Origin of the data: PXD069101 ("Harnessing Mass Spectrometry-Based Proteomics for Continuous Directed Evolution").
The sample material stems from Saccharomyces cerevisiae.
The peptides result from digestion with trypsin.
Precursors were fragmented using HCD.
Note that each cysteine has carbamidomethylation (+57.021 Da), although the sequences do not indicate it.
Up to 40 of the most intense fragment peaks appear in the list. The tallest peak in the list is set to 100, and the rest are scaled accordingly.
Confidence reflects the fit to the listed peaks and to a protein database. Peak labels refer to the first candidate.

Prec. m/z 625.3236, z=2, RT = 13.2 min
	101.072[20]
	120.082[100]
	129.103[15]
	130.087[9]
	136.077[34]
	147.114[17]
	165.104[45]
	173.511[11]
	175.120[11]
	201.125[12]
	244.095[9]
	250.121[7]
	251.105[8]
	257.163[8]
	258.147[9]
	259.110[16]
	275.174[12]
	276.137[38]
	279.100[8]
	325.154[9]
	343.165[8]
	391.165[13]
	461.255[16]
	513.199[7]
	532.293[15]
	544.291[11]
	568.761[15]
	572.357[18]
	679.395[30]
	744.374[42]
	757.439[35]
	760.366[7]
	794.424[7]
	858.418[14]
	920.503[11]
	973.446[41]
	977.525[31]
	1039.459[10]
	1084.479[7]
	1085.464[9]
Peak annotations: y(1) +R at 175.120 | y(5) at 572.357 | y(7) +GQ at 757.439 | y(8) +Y at 920.503 | y(9) +G at 977.525 | imm. Q at 101.072 | imm. Y at 136.077
Putative IDs: {"GSQGYGQGLNLR": "90%"}
Modified residues: none
Monoisotopic mass: 1248.6211 Da
Error: +9.2 ppm
Share of listed intensity explained: 21%
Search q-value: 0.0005
Protein: Ketol-acid reductoisomerase, mitochondrial (ILV5, P06168)
Location: 86-97
Species: Saccharomyces cerevisiae
Peptide ends: one end was not made by the enzyme
Order not shown by the fragments: G1-Q3, G6-Q7, G8-L11